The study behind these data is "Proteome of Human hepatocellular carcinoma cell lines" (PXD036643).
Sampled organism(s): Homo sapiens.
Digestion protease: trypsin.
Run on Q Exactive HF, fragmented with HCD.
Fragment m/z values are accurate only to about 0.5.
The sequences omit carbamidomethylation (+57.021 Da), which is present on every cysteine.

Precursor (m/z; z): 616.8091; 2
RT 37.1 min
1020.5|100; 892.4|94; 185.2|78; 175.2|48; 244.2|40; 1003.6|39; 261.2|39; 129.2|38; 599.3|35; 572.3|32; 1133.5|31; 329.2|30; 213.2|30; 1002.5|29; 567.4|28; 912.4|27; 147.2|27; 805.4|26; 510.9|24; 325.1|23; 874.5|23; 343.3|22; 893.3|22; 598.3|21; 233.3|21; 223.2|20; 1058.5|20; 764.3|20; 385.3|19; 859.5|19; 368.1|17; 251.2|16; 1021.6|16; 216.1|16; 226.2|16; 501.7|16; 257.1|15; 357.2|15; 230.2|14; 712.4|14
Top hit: VLQSFTVDSSK plus a sodium ion in place of a proton (+21.982 Da), site not determined
How sure: 90%
From protein: Filamin-B (FLNB, O75369)
Taxon: Homo sapiens
Neutral mass: 1231.604 Da
Marked peaks: y1 (147.2); y7 (805.4); y8 (892.4); y9 (1020.5); y9²⁺ (510.9); y10 (1133.5); y10²⁺ (567.4); b2 (213.2); b8 (912.4); y1-H2O (129.2); y2-H2O (216.1); y9-H2O (1002.5); a2 (185.2); a10 (1058.5); y8 isotope (893.3); y9 isotope (1021.6)